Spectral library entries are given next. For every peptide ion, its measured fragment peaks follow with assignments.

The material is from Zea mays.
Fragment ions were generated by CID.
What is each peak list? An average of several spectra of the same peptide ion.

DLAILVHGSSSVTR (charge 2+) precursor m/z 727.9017
229.11 10 "b2"
300.15 31 "b3"
413.23 36 "b4"
415.70 13 "y8++"
465.24 8 "y9++"
512.30 8
521.78 14 "y10++"
526.31 31 "b5"
549.29 5 "y5"
578.32 15 "y11++"
597.39 4 "a6"
613.84 16 "y12++"
625.38 16 "b6"
636.32 11 "y6"
670.38 7 "y13++"
670.88 8 "y13++ isotope"
693.34 64 "y7"
718.88 9 "prec-H2O++"
719.38 10 "prec-NH3++"
734.44 5 "a7"
762.44 17 "b7"
819.46 5 "b8"
830.40 100 "y8"
929.47 54 "y9"
1042.55 38 "y10"
1155.63 7 "y11"
Posterior probability: 0.99

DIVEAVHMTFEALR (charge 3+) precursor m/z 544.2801
201.12 15 "a2"
229.11 11 "b2"
488.27 5 "y4"
502.74 27 "y8++"
508.28 7
536.27 13
552.28 11 "y9++"
587.80 20 "y10++"
635.34 13 "y5"
643.31 17 "y11-H2O++"
652.32 47 "y11++"
667.31 10
701.85 100 "y12++"
736.39 33 "y6"
768.36 4
867.43 39 "y7"
1004.49 23 "y8"
1175.59 4
Posterior probability: 0.99

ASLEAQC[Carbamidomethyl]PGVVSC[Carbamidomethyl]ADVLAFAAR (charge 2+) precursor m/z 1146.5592
317.19 10 "y3"
401.20 13 "b4"
464.25 18 "y4"
472.23 12 "b5"
535.29 22 "y5"
582.28 14 "b6-H2O"
583.27 7 "b6-NH3"
601.29 11
648.37 21 "y6"
708.45 9
732.33 11 "a7"
742.31 16 "b7-H2O"
760.32 100 "b7"
766.89 7 "y15++"
767.39 15
822.49 20
846.90 13 "y16++"
862.47 7 "y8"
910.93 8 "y17++"
911.93 9
914.38 7 "b9"
933.51 10 "y9"
946.45 10 "y18++"
1013.46 31 "b10"
1021.48 11
1094.53 8
1112.53 18 "b11"
1138.04 16 "prec-NH3++"
1180.56 25 "y11"
1279.63 16 "y12"
1532.77 18 "y15"
Posterior probability: 0.99

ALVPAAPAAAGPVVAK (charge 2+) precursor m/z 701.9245
227.17 2
241.13 4
284.19 5 "b3"
317.22 4 "y3"
327.24 3
339.19 4 "VPAA internal"
344.19 3
425.25 5
440.76 14 "y10++"
452.28 4 "b5"
453.28 3
476.27 9 "y11++"
483.27 2
495.32 4 "a6"
507.29 2
513.33 8 "y5"
523.32 11 "b6"
550.29 6
560.32 95 "y13++"
564.30 3
570.35 6 "y6"
582.81 3
609.86 12 "y14++"
635.38 2
640.31 2
641.39 9 "y7"
660.35 2
663.37 6
693.34 3
693.83 3
703.82 2
712.42 14 "y8"
783.47 9 "y9"
874.51 2
880.51 100 "y10"
903.49 3
925.34 1
931.49 1
936.49 2
943.34 3
951.55 22 "y11"
974.53 3
1018.53 3
1022.59 13 "y12"
1077.46 2
1090.58 2
1091.43 3
1119.64 55 "y13"
1122.64 4
1153.56 3
1154.56 5
1218.70 2 "y14"
Posterior probability: 0.99

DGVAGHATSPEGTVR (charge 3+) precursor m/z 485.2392
329.67 34 "y6++"
337.16 20 "AGHA internal"
432.25 75 "y4"
436.20 15
438.20 13 "b10-H2O++"
476.21 17
478.19 9
506.23 13
507.23 27
527.76 14 "y10++"
537.23 19 "b6"
543.28 38 "y5-H2O"
556.27 21 "y11++"
556.76 9
561.29 91 "y5"
562.30 12 "y5 isotope"
563.26 14
574.27 21
592.29 30
609.27 10
622.32 10
648.34 22
658.34 100 "y6"
676.29 18
681.32 26 "a8"
705.42 13
709.32 20 "b8"
744.36 20
760.32 25
797.35 5
846.42 56 "y8"
873.43 16
917.46 65 "y9"
Posterior probability: 0.99